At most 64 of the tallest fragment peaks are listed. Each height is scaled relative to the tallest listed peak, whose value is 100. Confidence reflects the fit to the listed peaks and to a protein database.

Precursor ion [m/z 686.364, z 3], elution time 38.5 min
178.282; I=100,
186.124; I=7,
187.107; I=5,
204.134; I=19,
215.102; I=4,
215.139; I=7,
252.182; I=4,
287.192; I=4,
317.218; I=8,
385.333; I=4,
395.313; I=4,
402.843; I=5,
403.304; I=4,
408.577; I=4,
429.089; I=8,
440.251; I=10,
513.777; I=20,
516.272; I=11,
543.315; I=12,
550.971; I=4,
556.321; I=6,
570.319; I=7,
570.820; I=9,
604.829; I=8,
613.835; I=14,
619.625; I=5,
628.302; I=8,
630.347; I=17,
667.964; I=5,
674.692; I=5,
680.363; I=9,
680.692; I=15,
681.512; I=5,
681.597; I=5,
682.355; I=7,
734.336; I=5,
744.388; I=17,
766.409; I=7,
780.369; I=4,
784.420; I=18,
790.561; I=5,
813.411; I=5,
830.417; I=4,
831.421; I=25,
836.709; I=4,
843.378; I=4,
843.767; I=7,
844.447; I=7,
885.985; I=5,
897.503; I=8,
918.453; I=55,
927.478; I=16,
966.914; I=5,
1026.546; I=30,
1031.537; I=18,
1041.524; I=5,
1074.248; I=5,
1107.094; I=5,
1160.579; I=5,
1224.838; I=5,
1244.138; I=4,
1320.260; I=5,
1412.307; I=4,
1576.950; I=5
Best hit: LSAKPAESIEISSNSPEIGK, 99%
Mods: none | Monoisotopic mass: 2056.0688 Da | Matched intensity: 57% | Backbone bonds with an ion: 10 of 19 | Order not shown by the fragments: L1-S8, P16-E17, G19-K20
Fragment matches: y2+ 204.134, y3+ 317.218, y5+ 543.315, y6+ 630.347, y7+ 744.388, y8+ 831.421, y9+ 918.453, y10+ 1031.537, y10++ 516.272, y11+ 1160.579, b8+ 784.420, b9+ 897.503, b10+ 1026.546, b10++ 513.777, b11++ 570.319, b12++ 613.835, b18++ 927.478, y2-H2O+ 186.124, y2-NH3+ 187.107, y8-H2O+ 813.411, b8-H2O+ 766.409, b9-H2O++ 440.251, b12-H2O++ 604.829, prec-H2O+++ 680.363, prec-NH3+++ 680.692, b11++ iso1 570.820

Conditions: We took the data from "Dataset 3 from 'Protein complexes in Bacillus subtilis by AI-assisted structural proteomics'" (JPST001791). Species: Bacillus subtilis subsp. subtilis str. 168. Conditions of this sample: strain: 168; material: cells, soluble proteome; treatment: in-cell crosslinking with DSSO; extract: crosslinked peptides enriched by cation exchange and size exclusion chromatography. The peptides come from proteins digested with trypsin. Instrument | Orbitrap Fusion Lumos.